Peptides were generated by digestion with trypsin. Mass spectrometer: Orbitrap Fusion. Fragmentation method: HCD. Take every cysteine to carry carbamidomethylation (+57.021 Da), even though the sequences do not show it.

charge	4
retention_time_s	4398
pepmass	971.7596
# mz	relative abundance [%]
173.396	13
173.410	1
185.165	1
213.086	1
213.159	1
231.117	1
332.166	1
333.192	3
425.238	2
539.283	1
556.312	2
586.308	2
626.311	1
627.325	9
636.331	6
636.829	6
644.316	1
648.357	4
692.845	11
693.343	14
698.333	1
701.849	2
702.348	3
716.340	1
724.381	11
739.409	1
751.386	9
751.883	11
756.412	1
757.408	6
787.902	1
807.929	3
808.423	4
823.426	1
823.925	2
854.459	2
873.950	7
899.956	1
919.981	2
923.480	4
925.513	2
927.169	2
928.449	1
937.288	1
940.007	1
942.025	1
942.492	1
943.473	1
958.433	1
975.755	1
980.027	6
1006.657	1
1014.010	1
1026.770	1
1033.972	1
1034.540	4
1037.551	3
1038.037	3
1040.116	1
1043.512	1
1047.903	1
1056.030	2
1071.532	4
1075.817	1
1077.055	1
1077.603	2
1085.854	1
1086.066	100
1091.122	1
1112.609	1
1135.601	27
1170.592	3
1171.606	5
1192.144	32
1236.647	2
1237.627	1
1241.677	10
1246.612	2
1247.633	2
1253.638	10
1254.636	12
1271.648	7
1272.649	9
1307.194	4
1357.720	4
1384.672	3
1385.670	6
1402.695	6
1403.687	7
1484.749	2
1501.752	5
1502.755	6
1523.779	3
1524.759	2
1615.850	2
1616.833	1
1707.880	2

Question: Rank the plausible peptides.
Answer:
1. TGINGLSIADEVTMVIVPDLVTAATRPDGTIDLAMWK (99%)

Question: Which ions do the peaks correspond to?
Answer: 1086.066 (y20++); 1192.144 (y22++); 1135.601 (y21++); 693.343 (y12-NH3++); 1254.636 (b13-NH3); 724.381 (y20+++); 1241.677 (y23++); 1253.638 (b13-H2O); 1272.649 (b13 iso1); 1403.687 (b14 iso1); 1271.648 (b13); 873.950 (y16++); 1502.755 (b15 iso1); 1402.695 (b14); 1385.670 (b14-NH3); 980.027 (y18++); 757.408 (y21+++); 1501.752 (b15); 923.480 (y17++); 1071.532 (b11); 648.357 (y5); 1034.540 (y9); 1357.720 (y25++); 1307.194 (y24++); 1384.672 (b14-H2O); 1037.551 (y19++); 1170.592 (b12); 333.192 (y2); 1484.749 (b15-NH3); 1246.612 (y11); 425.238 (internal-IVPD); 823.925 (y15++ iso1); 556.312 (b6); 823.426 (y15++); 332.166 (internal-VTM); 1077.055 (y20-H2O++); 213.086 (internal-PD); 787.902 (y14++); 739.409 (b8-NH3); 231.117 (internal-MV); 539.283 (b6-NH3); 185.165 (internal-VI-CO); 213.159 (internal-VI); 626.311 (b7-NH3); 942.492 (b10)

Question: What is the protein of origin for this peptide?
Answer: Phage tail sheath protein (FEAC_28460, A0A0D8FR14), residues 232 to 268.

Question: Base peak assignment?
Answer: Peak m/z 1086.066 -> y20++: the last 20 residues (PDLVTAATRPDGTIDLAMWK), charge 2+.

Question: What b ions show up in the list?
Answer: b6, b10, b11, b12, b13, b14 and b15.

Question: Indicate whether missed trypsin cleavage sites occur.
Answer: Missed cleavages: none.